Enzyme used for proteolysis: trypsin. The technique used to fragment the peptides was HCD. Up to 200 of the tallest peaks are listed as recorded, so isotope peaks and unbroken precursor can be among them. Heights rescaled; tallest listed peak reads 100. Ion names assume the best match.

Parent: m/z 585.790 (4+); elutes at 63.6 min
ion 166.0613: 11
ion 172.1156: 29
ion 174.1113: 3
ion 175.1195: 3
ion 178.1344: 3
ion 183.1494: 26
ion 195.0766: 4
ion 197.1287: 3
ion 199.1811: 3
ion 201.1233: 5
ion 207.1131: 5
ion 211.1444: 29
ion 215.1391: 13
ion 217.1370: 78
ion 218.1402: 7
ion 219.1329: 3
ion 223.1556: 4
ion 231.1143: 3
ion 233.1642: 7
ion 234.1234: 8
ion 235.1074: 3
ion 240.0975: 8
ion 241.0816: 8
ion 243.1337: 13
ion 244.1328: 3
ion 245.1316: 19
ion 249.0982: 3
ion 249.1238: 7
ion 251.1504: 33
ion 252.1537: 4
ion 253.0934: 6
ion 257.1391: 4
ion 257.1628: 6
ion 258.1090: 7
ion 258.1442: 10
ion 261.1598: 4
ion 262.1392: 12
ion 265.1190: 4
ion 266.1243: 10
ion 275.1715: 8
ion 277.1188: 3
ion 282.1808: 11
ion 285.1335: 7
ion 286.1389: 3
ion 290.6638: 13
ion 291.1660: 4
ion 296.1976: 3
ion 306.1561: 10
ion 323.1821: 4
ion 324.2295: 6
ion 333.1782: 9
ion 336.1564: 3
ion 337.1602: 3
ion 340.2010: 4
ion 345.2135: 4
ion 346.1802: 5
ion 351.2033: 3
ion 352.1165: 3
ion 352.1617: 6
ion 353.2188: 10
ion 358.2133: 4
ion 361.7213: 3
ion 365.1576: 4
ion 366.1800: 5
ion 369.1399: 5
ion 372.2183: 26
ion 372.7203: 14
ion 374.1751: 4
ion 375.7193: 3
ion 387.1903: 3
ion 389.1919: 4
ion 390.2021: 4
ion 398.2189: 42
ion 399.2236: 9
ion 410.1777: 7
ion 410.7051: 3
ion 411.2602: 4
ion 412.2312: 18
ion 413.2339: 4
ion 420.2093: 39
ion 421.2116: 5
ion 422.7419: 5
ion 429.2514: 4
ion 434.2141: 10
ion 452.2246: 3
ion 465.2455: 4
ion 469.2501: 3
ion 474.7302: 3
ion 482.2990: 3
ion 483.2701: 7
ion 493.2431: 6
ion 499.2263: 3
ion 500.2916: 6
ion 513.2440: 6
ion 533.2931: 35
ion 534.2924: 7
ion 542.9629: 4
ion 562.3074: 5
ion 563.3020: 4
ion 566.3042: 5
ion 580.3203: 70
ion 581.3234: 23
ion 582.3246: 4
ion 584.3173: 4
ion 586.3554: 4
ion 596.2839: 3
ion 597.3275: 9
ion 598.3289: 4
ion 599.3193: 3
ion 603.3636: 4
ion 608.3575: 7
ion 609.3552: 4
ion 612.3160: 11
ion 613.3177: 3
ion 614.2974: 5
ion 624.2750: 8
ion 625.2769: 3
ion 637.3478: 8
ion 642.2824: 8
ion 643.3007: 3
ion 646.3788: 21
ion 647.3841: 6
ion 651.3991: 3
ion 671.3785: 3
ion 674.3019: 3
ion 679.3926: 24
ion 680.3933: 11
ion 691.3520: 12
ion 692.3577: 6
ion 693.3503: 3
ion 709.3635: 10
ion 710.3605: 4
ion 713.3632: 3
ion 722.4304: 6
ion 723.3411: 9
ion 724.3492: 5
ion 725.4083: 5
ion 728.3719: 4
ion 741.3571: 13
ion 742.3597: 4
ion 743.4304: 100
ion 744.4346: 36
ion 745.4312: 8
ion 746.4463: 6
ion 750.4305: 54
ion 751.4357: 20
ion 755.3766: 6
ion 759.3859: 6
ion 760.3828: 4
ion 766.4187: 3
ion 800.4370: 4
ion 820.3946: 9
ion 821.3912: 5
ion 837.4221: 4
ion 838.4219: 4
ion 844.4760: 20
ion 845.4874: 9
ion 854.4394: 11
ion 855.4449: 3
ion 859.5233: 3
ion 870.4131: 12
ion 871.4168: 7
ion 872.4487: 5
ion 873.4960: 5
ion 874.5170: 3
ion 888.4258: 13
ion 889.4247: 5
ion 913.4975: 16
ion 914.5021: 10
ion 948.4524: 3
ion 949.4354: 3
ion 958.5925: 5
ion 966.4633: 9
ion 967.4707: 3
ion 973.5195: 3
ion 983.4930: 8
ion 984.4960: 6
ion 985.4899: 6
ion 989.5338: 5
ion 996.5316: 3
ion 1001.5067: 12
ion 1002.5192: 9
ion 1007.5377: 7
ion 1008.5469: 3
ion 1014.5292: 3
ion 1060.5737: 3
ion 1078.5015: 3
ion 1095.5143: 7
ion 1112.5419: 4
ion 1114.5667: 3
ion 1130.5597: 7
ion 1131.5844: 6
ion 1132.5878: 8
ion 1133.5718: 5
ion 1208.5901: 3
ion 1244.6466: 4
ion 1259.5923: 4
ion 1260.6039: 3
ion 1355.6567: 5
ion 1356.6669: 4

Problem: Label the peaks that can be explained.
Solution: 275.17 y2 +QK; 412.23 y3 +H; 483.27 y4 +A; 580.32 y5 +P; 290.66 y5++; 709.36 y6 +E; 837.42 y7 +Q; 966.46 y8 +E; 1095.51 y9 +E; 1208.59 y10 +L; 1355.66 y11 +F; 245.13 b2 +ML; 374.18 b3 +E; 985.49 b8; 493.24 b8++; 257.16 y2-H2O; 258.14 y2-NH3; 691.35 y6-H2O; 820.39 y7-NH3; 410.71 y7-NH3++; 948.45 y8-H2O; 949.44 y8-NH3; 474.73 y8-H2O++; 596.28 y10-NH3++; 217.14 a2; 346.18 a3; 306.16 internal-PAH; 337.16 internal-AHQ; 352.16 internal-DHV; 366.18 internal-IDH; 390.20 internal-LEF; 434.21 internal-PAHQ; 465.25 internal-IDHV; 499.23 internal-DHVF; 513.24 internal-FIDH; 218.14 a2 isotope; 291.17 y5++ isotope; 413.23 y3 isotope; 581.32 y5 isotope; 582.32 y5 2nd isotope; 692.36 y6-H2O isotope; 710.36 y6 isotope; 821.39 y7-NH3 isotope; 838.42 y7 isotope; 967.47 y8 isotope; 1356.67 y11 isotope

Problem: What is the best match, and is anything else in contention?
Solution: MLEFIDHVFLEEQEPAHQK
Probability: 0.99
Another precursor seems to contribute: IHFPLAAYTPLISADK/3 at m/z 586.33, with 251.15 b2; 262.14 y2; 333.18 y3; 398.22 b3; 420.21 y4; 533.29 y5; 608.36 b5; 646.38 y6; 679.39 b6; 743.43 y7; 750.43 b7; 844.48 y8; 913.50 b8; 1007.54 y9